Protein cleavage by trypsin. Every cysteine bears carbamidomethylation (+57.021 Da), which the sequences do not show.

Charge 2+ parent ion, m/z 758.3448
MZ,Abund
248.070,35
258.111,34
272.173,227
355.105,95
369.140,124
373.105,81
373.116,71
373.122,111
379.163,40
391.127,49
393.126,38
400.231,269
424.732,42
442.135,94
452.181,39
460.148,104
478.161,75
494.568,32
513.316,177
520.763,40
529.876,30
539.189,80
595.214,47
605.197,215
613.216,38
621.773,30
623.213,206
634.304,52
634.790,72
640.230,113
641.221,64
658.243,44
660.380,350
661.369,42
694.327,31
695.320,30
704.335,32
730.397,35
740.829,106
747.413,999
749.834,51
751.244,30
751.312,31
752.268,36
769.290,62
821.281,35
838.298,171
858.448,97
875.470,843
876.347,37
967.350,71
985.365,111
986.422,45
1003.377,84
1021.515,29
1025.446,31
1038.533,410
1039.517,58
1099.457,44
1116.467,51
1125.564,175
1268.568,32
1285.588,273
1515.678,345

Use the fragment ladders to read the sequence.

A neutral mass of 1514.675 Da follows from the precursor at m/z 758.3448 with charge 2+.

The y ladder begins at 19.018 (water plus a proton) and is read from the C-terminus:
y2 272.173: +253.155 = possibly P + R (order not shown)
y3 400.231: +128.058 = Q
y4 513.316: +113.085 = L/I
y5 660.380: +147.064 = F
y6 747.413: +87.033 = S
y7 875.470: +128.057 = Q
y8 1038.533: +163.063 = Y
y9 1125.564: +87.031 = S
y10 1285.588: +160.024 = C(+57.02)
MH+ minus the last y ion: 230.09 = possibly E + T, or M + V (order not shown)

Reading from the N-terminal end, the b series starts at a proton (1.007):
b 391.127: +390.120 = a gap, not read here
b 478.161: +87.034 = S
b 641.221: +163.060 = Y
b 769.290: +128.069 = Q
b 1003.377: +234.087 = possibly A + Y, or F + S, or M(+15.99) + S (order not shown)
b 1116.467: +113.090 = L/I
Whole peptide (MH+, less water) minus the last b ion: 381.20 = a gap, not read here

The steps fix {230.09}CSYQSFLQ{253.155}, where a mass stands for residues that they leave open. Leu and Ile weigh the same, so both are written L.

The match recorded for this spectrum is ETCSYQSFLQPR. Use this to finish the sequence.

Gap 230.09 -> ET (230.090)
Gap 253.155 -> PR (253.154)
The peptide's calculated mass is 1514.682 Da.

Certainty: 99%
Matched peaks: CS internal (248.07), y2 (272.17), b3-H2O (373.12), SYQ internal (379.16), b3 (391.13), y3 (400.23), b4-H2O (460.15), b4 (478.16), y4 (513.32), CSYQ internal (539.19), b5-H2O (623.21), y10-H2O++ (634.30), y10-NH3++ (634.79), b5 (641.22), y5 (660.38), y6-NH3 (730.40), y6 (747.41), parent-NH3++ (749.83), b6-NH3 (752.27), b6 (769.29), b7-H2O (838.30), y7-NH3 (858.45), y7 (875.47), b8-H2O (985.37), b8 (1003.38), y8-NH3 (1021.52), y8 (1038.53), b9-NH3 (1099.46), b9 (1116.47), y9 (1125.56), y10-NH3 (1268.57), y10 (1285.59), parent (1515.68)